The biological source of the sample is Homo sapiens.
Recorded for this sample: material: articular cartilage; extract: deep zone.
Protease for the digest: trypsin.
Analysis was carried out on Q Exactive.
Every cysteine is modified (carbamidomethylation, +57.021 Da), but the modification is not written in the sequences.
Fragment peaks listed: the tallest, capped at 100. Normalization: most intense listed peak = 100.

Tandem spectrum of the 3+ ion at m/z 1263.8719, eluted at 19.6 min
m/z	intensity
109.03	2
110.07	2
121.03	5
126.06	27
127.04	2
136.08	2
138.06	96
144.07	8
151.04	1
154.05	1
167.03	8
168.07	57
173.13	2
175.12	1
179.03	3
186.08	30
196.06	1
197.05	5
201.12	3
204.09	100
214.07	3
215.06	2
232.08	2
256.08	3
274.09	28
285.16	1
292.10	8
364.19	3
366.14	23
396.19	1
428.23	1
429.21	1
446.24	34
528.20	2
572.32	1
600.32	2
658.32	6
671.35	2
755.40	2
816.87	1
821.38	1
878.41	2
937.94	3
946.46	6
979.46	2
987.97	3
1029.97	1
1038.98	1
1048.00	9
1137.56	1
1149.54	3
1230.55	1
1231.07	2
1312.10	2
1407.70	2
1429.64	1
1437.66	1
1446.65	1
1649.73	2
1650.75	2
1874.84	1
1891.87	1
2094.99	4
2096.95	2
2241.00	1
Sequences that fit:
* TVYVHAN[+1897.6821]QTGYPDPSSR [90%]
Modifications: an N-glycan of composition HexNAc4Hex4Fuc1NeuAc1 on N7 | Formula: C155H241N29O80 | Cleavages seen: 11 of 16 | Source protein: Aggrecan core protein (ACAN, P16112) | Position in protein: 327-343 | Species: Homo sapiens | Residues the ladder does not order: T1-V2, N7-Q8, P12-D13, P14-S16
What each peak is:
oxonium HexNAc: 204.09
oxonium HexNAc fragment: 138.06
oxonium HexNAc-2H2O: 168.07
y4: 446.24
oxonium HexNAc-H2O: 186.08
oxonium NeuAc-H2O: 274.09
oxonium HexHexNAc: 366.14
Y1++: 1048.00
oxonium HexNAc fragment: 144.07
oxonium NeuAc: 292.10
Y0++: 946.46
y6: 658.32
Y1: 2094.99
b3: 364.19
Y2++: 1149.54
b2: 201.12
H immonium: 110.07
b5: 600.32
Y immonium: 136.08
y9: 979.46
y8: 878.41
oxonium Hex2HexNAc: 528.20
b6: 671.35
a2: 173.13
y1: 175.12
y13: 1429.64
Y3++: 1230.55
a5: 572.32
y7: 821.38
y4-NH3: 429.21
y4-H2O: 428.23